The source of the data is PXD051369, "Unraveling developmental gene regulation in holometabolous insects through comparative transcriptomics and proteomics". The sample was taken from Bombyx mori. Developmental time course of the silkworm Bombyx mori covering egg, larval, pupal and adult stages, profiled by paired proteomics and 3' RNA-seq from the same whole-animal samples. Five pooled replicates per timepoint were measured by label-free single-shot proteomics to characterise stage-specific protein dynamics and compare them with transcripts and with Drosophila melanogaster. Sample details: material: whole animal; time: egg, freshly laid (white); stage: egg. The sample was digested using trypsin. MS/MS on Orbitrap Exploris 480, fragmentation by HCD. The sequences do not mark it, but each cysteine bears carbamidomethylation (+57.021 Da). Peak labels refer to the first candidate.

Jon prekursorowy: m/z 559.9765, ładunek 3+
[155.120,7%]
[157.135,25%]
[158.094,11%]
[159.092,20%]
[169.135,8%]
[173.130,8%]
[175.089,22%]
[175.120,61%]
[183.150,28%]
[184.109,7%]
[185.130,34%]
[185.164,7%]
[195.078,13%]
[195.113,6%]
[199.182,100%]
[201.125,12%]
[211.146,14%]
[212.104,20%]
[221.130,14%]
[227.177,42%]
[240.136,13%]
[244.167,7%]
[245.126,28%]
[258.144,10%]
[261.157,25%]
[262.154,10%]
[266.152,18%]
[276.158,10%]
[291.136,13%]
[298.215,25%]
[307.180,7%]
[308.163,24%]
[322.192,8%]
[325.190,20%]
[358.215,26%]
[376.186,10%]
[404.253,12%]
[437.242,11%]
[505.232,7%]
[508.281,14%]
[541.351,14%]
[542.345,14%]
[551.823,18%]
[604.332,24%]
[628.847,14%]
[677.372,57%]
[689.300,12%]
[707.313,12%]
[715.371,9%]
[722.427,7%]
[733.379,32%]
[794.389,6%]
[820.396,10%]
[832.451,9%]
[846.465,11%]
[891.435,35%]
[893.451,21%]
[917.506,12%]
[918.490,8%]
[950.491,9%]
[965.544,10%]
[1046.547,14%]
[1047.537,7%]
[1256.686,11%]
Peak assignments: y2 = 276.158 | y3 = 404.253 | y5 = 604.332 | y6 = 733.379 | y7 = 846.465 | y8 = 917.506 | y9 = 1046.547 | y11 = 1256.686 | y11 2+ = 628.847 | y12 2+ = 677.372 | b2 = 212.104 | b3 = 325.190 | y2-H2O = 258.144 | y6-H2O = 715.371 | b2-NH3 = 195.078 | b3-H2O = 307.180 | b3-NH3 = 308.163 | a2 = 184.109 | PPIE internal = 437.242 | PPIEA internal = 508.281
Matches: {"NPLPPIEAIEAEKEK": "very high"}
Molecular formula: C75H124N18O25
Explained intensity: 29%
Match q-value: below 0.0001
Taxon: Bombyx mori
Neutral mass: 1676.908 Da
Stretches of unproven order: N1-P2, P5-I6, A11-E12, E14-K15